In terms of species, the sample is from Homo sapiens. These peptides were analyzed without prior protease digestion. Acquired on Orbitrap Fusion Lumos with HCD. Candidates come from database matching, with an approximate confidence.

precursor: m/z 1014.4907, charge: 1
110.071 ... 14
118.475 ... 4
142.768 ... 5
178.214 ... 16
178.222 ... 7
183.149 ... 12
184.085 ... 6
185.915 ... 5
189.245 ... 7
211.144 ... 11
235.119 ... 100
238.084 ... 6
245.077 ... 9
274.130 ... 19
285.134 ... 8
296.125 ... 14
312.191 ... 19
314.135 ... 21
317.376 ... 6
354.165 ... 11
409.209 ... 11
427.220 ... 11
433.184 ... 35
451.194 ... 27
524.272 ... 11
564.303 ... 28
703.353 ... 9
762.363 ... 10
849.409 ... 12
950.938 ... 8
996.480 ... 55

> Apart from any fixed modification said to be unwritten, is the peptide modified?
The answer is no.

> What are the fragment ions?
y3 +TSF 354.165
y5 +PL 564.303
b2 +HP 235.119
b4 +TD 451.194
b8 849.409
y7-H2O 762.363
b4-H2O 433.184
precursor-H2O 996.480
internal PL-CO 183.149
internal PL 211.144
internal PTD-H2O 296.125
internal PLT 312.191
internal PTD 314.135
internal TDPL 427.220
internal PTDPL 524.272
imm H 110.071

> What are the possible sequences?
#1 HPTDPLTSF, probability 0.98